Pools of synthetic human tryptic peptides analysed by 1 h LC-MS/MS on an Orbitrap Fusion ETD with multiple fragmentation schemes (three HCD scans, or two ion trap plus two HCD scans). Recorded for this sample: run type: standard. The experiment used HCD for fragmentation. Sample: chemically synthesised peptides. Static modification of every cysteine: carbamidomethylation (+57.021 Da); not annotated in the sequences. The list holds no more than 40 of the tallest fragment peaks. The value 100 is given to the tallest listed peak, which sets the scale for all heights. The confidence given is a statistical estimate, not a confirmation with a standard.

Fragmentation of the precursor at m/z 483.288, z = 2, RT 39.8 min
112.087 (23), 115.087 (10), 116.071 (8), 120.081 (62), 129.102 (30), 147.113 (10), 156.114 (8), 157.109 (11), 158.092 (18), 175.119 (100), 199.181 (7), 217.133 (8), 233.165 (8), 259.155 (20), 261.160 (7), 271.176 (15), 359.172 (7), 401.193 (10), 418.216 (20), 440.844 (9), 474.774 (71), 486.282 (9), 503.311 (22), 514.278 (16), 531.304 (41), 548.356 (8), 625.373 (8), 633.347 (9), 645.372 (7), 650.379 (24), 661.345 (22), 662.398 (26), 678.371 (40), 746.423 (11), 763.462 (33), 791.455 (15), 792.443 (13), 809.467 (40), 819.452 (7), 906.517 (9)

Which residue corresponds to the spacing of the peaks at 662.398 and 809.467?
The two peaks differ by 147.069; this matches phenylalanine (F), residue mass 147.068.

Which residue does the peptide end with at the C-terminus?
Arginine, R.

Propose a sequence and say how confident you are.
- RFNLFLR, probability 0.99

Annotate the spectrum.
imm(R-NH3) at 112.09 | imm(F) at 120.08 | y1-H2O at 157.11 | y1-NH3 at 158.09 | y1 at 175.12 | internal LF-CO at 233.17 | internal LF at 261.16 | y2-NH3 at 271.18 | b3-NH3 at 401.19 | b3 at 418.22 | precursor-NH3^2+ at 474.77 | a4 at 503.31 | b4-NH3 at 514.28 | b4 at 531.30 | y4 at 548.36 | y5-NH3 at 645.37 | a5 at 650.38 | b5-NH3 at 661.35 | y5 at 662.40 | b5 at 678.37 | a6 at 763.46 | b6 at 791.46 | y6-NH3 at 792.44 | y6 at 809.47

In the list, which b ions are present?
b3, b4, b5 and b6.